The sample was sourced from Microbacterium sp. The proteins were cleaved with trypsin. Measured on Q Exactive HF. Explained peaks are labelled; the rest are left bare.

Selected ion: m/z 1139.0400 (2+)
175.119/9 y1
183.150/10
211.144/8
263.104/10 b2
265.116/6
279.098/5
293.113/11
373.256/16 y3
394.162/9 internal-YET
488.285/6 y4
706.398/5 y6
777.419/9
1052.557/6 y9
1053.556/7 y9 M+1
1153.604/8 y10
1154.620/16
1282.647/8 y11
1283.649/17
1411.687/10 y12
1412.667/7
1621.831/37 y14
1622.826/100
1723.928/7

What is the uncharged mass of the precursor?
Multiplying (m/z − 1.00728) by 2 gives a neutral mass of 2276.065 Da.

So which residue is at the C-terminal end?
R (arginine).

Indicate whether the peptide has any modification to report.
The answer is no.

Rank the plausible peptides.
1. FDYETPLEETFQAFADVVR | 0.99

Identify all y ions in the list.
y1, y3, y4, y6, y9, y10, y11, y12 and y14.

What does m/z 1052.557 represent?
m/z 1052.557 is assigned as y9, that is, the last 9 residues (FQAFADVVR), charge 1+.

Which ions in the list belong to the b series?
b2.